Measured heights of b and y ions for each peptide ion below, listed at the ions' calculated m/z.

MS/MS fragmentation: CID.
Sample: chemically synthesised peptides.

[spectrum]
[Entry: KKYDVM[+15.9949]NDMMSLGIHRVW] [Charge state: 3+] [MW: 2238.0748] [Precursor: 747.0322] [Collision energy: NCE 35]
257.1972: 7 <b2> / 268.1474: 7 <b4++> / 299.1664: 18 <y4++> / 304.1656: 11 <y2> / 317.6816: 13 <b5++> / 355.7085: 16 <y5++> / 384.2192: 17 <y6++> / 391.1993: 17 <b6++> /
420.2605: 9 <b3> / 440.7612: 21 <y7++> / 448.2207: 15 <b7++> / 460.2667: 53 <y3> / 484.2773: 79 <y8++> / 505.7342: 12 <b8++> / 535.2875: 59 <b4> / 549.7975: 15 <y9++> /
571.2545: 49 <b9++> / 597.3256: 132 <y4> / 615.3177: 34 <y10++> / 634.3559: 192 <b5> / 636.7747: 120 <b10++> / 710.4097: 134 <y5> / 736.8328: 69 <b12++> / 765.3435: 38 <b13++> /
767.4311: 237 <y6> / 803.3704: 93 <y13++> / 821.8855: 74 <b14++> / 852.9045: 92 <y14++> / 880.5152: 41 <y7> / 890.4150: 114 <b15++> / 895.4342: 23 <b7> / 910.4180: 49 <y15++> /
967.5472: 46 <y8> / 968.4655: 115 <b16++> / 991.9497: 152 <y16++> / 1010.4612: 39 <b8> / 1017.9998: 999 <b17++> / 1055.9972: 249 <y17++> / 1098.5876: 13 <y9> / 1229.6282: 2 <y10> /
1272.5421: 20 <b10> / 1344.6552: 3 <y11> / 1359.5741: 1 <b11> / 1472.6582: 3 <b12> / 1642.7638: 2 <b14>

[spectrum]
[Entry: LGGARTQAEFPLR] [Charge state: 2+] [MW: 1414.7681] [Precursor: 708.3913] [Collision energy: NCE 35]
228.1343: 23 <b3> / 278.6637: 2 <b6++> / 288.2030: 16 <y2> / 299.1714: 13 <b4> / 378.2116: 3 <b8++> / 385.2558: 139 <y3> / 442.7329: 15 <b9++> / 455.2725: 70 <b5> /
481.2587: 5 <y8++> / 516.2671: 36 <b10++> / 532.3242: 999 <y4> / 556.3202: 31 <b6> / 559.3093: 19 <y9++> / 564.7935: 33 <b11++> / 594.8278: 22 <y10++> / 621.3355: 9 <b12++> /
623.3386: 53 <y11++> / 651.8493: 29 <y12++> / 661.3668: 85 <y5> / 684.3787: 47 <b7> / 732.4039: 130 <y6> / 755.4158: 73 <b8> / 860.4625: 111 <y7> / 884.4584: 974 <b9> /
961.5101: 270 <y8> / 1031.5269: 405 <b10> / 1117.6113: 1 <y9> / 1128.5796: 11 <b11> / 1188.6484: 1 <y10> / 1241.6637: 202 <b12> / 1245.6698: 1 <y11>

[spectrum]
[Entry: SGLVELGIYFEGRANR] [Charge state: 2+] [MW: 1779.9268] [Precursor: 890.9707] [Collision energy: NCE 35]
258.1448: 41 <b3> / 289.1619: 27 <y2> / 357.2133: 49 <b4> / 360.1990: 73 <y3> / 486.2558: 81 <b5> / 516.3001: 21 <y4> / 563.2936: 67 <y9++> / 573.3216: 338 <y5> /
591.8044: 141 <y10++> / 599.3399: 55 <b6> / 648.3464: 999 <y11++> / 656.3614: 103 <b7> / 702.3641: 26 <y6> / 711.3748: 17 <b13++> / 712.8677: 84 <y12++> / 746.8934: 23 <b14++> /
762.4019: 136 <y13++> / 769.4454: 75 <b8> / 818.9439: 138 <y14++> / 847.4547: 160 <y15++> / 849.4326: 130 <y7> / 932.5088: 58 <b9> / 1012.4959: 137 <y8> / 1079.5771: 40 <b10> /
1125.5800: 46 <y9> / 1182.6014: 148 <y10> / 1208.6198: 59 <b11> / 1265.6412: 12 <b12> / 1295.6855: 53 <y11> / 1421.7423: 102 <b13> / 1424.7281: 52 <y12> / 1492.7794: 38 <b14> /
1523.7965: 8 <y13> / 1606.8224: 236 <b15> / 1636.8806: 5 <y14>

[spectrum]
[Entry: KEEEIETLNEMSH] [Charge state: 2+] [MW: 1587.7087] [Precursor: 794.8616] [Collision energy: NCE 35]
243.1088: 143 <y2> / 258.1448: 66 <b2> / 374.1493: 167 <y3> / 387.1874: 66 <b3> / 416.1869: 5 <y7++> / 430.2058: 5 <b7++> / 486.7478: 3 <b8++> / 503.1919: 128 <y4> /
516.2300: 106 <b4> / 537.2502: 16 <y9++> / 543.7693: 9 <b9++> / 608.2906: 52 <b10++> / 617.2348: 569 <y5> / 629.3141: 395 <b5> / 666.2928: 43 <y11++> / 717.3268: 73 <b12++> /
730.3188: 484 <y6> / 758.3567: 457 <b6> / 831.3665: 854 <y7> / 859.4044: 196 <b7> / 960.4091: 999 <y8> / 972.4884: 458 <b8> / 1073.4932: 518 <y9> / 1086.5314: 179 <b9> /
1202.5358: 248 <y10> / 1215.5740: 316 <b10> / 1331.5784: 373 <y11> / 1346.6144: 428 <b11> / 1433.6465: 671 <b12> / 1460.6210: 363 <y12>

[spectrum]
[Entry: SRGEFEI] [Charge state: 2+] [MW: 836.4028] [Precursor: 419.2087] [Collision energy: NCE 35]
132.1019: 188 <y1> / 244.1404: 25 <b2> / 261.1445: 34 <y2> / 289.1401: 5 <b5++> / 301.1619: 1 <b3> / 353.6614: 254 <b6++> / 375.6927: 1 <y6++> / 408.2129: 39 <y3> /
430.2045: 59 <b4> / 537.2555: 1 <y4> / 577.2729: 126 <b5> / 594.2770: 17 <y5> / 706.3155: 999 <b6>